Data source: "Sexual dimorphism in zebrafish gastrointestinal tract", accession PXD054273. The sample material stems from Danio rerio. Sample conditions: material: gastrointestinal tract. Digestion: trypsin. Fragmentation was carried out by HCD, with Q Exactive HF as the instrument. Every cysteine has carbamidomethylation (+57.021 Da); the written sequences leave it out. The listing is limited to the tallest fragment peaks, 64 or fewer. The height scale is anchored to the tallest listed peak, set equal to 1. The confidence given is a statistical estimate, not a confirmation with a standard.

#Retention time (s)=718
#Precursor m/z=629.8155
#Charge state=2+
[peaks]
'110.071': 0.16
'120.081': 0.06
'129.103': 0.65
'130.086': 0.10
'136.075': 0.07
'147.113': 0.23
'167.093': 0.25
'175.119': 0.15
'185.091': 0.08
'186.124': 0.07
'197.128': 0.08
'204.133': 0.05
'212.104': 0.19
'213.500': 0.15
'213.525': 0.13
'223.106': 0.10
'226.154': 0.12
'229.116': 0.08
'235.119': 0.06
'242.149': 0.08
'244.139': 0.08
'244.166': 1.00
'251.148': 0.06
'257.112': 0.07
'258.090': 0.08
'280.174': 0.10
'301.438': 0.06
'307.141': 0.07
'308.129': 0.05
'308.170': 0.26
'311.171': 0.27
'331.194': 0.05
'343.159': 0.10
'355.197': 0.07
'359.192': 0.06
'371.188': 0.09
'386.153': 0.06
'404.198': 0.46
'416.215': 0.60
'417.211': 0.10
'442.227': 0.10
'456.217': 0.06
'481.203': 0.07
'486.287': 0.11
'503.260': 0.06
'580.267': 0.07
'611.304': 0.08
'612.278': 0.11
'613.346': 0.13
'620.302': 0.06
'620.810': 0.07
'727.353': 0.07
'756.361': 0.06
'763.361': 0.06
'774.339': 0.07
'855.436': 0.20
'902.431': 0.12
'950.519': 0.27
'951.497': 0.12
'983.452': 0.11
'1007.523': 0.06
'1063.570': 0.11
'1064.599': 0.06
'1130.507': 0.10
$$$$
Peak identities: y(1) +K (147.11), y(2) +C (307.14), y(3) +P (404.20), y(4) +V (503.26), y(8) (983.45), y(9) +F (1130.51), b(6) (756.36), b(7) +V (855.44), y(1)-H2O (129.10), y(1)-NH3 (130.09), prec-H2O 2+ (620.81), immonium H (110.07), immonium F (120.08)
Call: KFVDEHVPCK
Match confidence: near certain, 99%
Modified residues: only the fixed ones | Molecular formula: C56H87N15O16S | Precursor error: -0.9 ppm | Explained intensity: 26% | Bonds covered: 6 of 9 | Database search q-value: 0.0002 | Source protein: Uncharacterized protein si:ch211-132g1.3 isoform X1 (si:ch211-132g1.3, A0AC58JFY6) | Protein positions: 303-312 | Taxon: Danio rerio | Precursor neutral mass: 1257.616 Da | Order taken from the database: V3-H6